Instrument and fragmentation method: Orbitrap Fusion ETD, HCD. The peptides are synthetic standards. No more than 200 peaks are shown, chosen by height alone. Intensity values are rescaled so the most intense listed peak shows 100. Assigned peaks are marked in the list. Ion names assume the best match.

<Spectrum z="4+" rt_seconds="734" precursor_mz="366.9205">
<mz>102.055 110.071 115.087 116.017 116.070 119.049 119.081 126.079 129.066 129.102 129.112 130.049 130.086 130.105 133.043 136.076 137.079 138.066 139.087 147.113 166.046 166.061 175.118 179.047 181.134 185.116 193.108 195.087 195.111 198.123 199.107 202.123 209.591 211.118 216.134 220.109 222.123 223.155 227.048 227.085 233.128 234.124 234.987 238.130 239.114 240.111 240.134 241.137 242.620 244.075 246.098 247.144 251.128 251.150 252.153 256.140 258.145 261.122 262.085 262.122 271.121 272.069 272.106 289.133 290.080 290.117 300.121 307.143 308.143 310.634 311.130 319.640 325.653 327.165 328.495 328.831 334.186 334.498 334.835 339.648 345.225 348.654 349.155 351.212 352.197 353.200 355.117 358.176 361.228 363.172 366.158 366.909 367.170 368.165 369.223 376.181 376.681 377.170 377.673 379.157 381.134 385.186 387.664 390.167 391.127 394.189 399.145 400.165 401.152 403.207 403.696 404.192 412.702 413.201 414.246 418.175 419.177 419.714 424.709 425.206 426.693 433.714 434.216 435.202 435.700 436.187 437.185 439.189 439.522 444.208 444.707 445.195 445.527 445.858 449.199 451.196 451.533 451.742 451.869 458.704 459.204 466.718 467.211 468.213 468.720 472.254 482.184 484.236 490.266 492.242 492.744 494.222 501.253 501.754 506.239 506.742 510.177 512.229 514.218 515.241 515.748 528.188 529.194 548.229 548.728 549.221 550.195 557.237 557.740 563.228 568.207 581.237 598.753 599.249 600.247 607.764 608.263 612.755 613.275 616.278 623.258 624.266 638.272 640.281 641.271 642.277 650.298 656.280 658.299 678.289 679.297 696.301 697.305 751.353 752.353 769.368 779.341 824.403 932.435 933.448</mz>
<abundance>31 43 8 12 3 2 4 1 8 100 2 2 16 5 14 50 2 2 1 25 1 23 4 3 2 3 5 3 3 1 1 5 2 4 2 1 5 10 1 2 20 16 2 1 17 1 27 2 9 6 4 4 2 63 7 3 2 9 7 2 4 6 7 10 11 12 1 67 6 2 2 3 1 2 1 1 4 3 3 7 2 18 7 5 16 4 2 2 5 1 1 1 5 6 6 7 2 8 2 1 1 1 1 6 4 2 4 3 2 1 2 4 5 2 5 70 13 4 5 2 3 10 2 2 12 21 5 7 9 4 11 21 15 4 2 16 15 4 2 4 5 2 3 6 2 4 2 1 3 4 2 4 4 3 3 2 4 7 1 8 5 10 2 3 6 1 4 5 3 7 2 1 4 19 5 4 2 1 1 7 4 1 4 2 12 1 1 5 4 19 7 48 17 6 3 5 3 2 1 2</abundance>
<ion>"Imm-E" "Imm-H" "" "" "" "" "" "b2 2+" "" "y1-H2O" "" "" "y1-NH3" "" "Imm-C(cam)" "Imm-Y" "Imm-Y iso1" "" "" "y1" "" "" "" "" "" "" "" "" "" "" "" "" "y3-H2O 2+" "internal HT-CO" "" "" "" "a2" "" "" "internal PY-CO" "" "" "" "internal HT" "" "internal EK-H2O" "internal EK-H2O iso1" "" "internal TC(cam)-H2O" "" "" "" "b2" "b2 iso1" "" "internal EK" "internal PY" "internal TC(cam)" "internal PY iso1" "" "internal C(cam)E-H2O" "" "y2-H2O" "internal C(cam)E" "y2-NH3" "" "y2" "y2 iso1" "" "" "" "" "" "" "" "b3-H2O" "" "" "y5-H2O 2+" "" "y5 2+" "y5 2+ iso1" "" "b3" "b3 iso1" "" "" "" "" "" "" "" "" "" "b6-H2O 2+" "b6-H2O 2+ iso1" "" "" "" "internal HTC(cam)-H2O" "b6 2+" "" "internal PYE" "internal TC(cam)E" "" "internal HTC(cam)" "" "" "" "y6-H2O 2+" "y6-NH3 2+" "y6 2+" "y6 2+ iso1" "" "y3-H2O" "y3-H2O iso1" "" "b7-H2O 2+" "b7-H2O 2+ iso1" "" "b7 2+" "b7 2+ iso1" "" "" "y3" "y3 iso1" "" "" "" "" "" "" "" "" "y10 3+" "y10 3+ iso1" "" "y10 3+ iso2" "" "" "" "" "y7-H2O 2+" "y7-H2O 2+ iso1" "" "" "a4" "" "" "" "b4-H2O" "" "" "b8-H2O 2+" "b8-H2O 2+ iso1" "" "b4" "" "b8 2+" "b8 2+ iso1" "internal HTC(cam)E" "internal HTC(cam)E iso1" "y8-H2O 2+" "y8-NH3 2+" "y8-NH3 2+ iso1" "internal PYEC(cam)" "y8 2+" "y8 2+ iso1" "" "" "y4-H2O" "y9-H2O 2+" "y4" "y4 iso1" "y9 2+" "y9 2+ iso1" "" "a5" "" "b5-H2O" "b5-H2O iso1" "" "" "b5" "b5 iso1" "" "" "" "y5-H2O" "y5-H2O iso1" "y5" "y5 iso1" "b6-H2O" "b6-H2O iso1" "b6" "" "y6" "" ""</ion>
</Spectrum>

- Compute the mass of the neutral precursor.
  The neutral mass is 1463.653 Da, from (m/z − 1.00728) × 4.

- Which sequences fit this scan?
  IHTC(cam)EKPYEC(cam)K
How sure: very high, 99%

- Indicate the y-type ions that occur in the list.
  y1, y2, y3, y4, y5, y6, y8, y9 and y10.